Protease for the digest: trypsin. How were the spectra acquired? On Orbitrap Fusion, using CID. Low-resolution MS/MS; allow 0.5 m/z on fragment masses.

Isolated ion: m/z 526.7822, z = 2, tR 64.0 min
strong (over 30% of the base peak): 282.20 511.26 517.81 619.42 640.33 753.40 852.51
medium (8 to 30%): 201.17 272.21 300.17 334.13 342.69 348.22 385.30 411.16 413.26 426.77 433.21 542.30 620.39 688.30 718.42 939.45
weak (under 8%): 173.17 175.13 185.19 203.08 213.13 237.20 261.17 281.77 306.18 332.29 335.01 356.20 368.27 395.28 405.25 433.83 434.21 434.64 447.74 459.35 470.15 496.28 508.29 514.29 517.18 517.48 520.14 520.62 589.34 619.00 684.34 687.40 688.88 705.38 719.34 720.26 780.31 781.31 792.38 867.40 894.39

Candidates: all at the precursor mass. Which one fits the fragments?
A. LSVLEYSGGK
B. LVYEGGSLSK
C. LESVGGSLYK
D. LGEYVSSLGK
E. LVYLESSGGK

LSVLEYSGGK, option A.

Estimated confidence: firm, 99%
Peak assignments: 261.17 [y3 +GGK]; 348.22 [y4 +S]; 511.26 [y5 +Y]; 640.33 [y6 +E]; 753.40 [y7 +L]; 852.51 [y8 +V]; 426.77 [y8++]; 939.45 [y9 +S]; 201.17 [b2 +LS]; 300.17 [b3 +V]; 413.26 [b4 +L]; 542.30 [b5 +E]; 705.38 [b6 +Y]; 792.38 [b7 +S]; 282.20 [b3-H2O]; 395.28 [b4-H2O]; 687.40 [b6-H2O]; 173.17 [a2]; 272.21 [a3]; 385.30 [a4]; 514.29 [a5]; 517.81 [parent-H2O++]